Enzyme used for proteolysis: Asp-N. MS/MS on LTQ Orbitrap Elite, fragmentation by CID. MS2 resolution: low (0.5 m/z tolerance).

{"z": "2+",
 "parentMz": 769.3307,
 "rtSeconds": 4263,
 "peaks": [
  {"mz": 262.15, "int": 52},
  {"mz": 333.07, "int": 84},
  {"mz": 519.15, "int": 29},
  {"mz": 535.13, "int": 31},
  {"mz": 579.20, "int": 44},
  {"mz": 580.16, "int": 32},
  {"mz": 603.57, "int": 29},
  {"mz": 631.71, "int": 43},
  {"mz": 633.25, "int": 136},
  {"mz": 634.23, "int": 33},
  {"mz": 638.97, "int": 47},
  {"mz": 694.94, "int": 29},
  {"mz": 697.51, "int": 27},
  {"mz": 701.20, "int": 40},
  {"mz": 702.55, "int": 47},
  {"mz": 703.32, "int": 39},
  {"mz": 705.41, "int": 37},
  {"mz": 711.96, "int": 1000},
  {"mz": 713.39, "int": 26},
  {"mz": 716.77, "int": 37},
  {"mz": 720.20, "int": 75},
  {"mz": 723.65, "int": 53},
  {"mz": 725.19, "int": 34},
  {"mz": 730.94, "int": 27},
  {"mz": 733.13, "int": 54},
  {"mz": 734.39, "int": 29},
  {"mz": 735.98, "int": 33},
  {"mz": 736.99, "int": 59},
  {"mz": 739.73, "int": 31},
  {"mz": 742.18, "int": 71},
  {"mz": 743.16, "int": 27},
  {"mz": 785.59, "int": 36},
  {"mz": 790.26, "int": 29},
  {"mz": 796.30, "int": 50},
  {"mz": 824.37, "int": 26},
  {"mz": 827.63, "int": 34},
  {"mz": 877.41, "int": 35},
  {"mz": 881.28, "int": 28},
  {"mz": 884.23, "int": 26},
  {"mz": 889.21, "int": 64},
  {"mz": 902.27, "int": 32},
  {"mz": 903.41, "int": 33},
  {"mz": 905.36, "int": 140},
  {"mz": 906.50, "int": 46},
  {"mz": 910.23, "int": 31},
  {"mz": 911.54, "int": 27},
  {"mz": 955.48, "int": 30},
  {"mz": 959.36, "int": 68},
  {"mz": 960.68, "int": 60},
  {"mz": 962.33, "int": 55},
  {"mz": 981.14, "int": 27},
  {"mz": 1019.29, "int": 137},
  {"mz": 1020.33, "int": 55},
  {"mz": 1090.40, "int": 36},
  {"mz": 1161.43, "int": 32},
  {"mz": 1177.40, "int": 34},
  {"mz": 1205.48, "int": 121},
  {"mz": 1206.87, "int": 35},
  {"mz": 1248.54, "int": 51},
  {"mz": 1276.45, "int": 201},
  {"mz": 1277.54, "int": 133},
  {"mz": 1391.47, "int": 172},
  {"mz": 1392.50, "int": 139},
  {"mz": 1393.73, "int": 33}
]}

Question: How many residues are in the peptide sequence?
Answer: A total of 12 residues.

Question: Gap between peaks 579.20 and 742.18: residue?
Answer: The spacing of 162.98 matches tyrosine (Y), whose residue mass is 163.06.

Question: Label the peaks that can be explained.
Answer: 262.15: y2 | 333.07: y3 | 519.15: y4 | 579.20: b4 | 631.71: y10 2+ | 633.25: y6 | 634.23: y6 isotope | 711.96: y11 2+ | 725.19: b5-NH3 | 742.18: b5 | 743.16: b5 isotope | 796.30: y7 | 905.36: b6 | 906.50: b6 isotope | 959.36: y8 | 962.33: b7 | 1019.29: b8 | 1020.33: b8 isotope | 1177.40: a9 | 1205.48: b9 | 1276.45: b10 | 1277.54: b10 isotope | 1391.47: b11 | 1392.50: b11 isotope

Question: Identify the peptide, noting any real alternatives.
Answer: DC(+57.02)FRYYGGWADK (confidence 99%)

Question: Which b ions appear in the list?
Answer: b4, b5, b6, b7, b8, b9, b10 and b11.

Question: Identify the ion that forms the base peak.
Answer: The m/z 711.96 peak is y11 2+, meaning the last 11 residues (CFRYYGGWADK), charge 2+.

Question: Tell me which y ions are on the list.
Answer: y2, y3, y4, y6, y7, y8, y10 and y11.

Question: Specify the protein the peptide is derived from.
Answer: Putative aldehyde dehydrogenase-like protein C9E9.09c (SPAC9E9.09c, O14293), residues 129 to 140.